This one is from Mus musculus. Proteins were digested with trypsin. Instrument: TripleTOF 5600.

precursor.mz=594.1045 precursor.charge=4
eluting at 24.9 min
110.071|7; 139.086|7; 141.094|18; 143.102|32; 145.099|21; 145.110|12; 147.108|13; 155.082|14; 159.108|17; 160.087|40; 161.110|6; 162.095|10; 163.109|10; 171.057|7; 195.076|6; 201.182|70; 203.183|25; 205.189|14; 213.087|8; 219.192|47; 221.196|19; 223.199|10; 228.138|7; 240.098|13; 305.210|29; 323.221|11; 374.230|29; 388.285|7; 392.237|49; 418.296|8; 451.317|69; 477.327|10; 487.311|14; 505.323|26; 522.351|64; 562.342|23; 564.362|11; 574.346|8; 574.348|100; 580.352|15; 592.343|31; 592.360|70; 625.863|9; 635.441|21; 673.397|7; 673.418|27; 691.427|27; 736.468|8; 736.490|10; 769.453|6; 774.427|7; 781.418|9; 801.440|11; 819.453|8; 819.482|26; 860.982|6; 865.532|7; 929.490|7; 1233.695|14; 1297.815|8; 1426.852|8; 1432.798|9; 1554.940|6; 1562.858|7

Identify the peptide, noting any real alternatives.
1. (+304.21)-SISVQQEK(+304.21)ETIAK(+304.21) | 99%

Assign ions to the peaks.
b3-H2O 574.348
b3 592.360
y1 451.317
y2 522.351
b1 392.237
cleaved tag 305.210
b4 691.427
b4-H2O 673.418
b5 819.482
b2 505.323
y3 635.441
b2-H2O 487.311
a3 564.362
y4 736.490
a2 477.327
QEK(+304.21)E internal 819.453
y6 1297.815
y7 1426.852
y5 865.532
y8-NH3 2+ 769.453
b10-H2O 2+ 860.982
y8 1554.940

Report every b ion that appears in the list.
b1, b2, b3, b4 and b5.

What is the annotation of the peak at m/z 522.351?
m/z 522.351 is y2: the last 2 residues (AK), charge 1+.

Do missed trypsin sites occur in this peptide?
Total missed: 1 (after K8).

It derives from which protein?
ATP synthase peripheral stalk subunit b, mitochondrial (Atp5pb, Q9CQQ7), residues 226 to 238.